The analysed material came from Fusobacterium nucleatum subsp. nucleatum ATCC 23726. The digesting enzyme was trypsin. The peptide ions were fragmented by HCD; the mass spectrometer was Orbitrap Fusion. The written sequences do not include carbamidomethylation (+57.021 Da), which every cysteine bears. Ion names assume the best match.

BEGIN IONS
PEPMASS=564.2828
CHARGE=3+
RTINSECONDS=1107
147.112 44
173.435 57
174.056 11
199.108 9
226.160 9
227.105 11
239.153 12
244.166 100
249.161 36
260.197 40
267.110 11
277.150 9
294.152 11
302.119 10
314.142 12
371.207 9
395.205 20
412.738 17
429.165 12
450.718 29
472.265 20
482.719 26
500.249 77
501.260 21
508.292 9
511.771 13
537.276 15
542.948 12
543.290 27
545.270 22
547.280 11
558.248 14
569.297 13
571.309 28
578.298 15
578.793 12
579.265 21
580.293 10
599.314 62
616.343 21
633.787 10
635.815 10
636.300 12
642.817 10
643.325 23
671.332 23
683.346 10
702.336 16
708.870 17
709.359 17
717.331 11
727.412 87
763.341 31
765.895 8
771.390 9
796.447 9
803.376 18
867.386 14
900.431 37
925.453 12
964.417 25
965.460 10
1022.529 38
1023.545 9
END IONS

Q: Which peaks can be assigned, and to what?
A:
147.112,y1 +K
294.152,y2 +M[+15.9949]
867.386,y7
964.417,y8 +P
482.719,y8++
371.207,b3 +VRD
500.249,b4 +E
599.314,b5 +V
727.412,b6 +K
412.738,b7++ +P
578.298,b10++ +TDD
642.817,b11++ +E
702.336,y6-CH4SO
900.431,y8-CH4SO
239.153,b2-NH3
1022.529,b9-H2O
511.771,b9-H2O++
542.948,precursor-CH4SO+++
429.165,int(PTDD)

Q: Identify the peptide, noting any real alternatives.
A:
- VRDEVKPTDDELM[+15.9949]K | 99%

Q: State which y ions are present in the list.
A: y1, y2, y7 and y8.

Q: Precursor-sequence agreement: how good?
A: Taking 564.2821 as the calculated m/z, the error equals +1.3 ppm.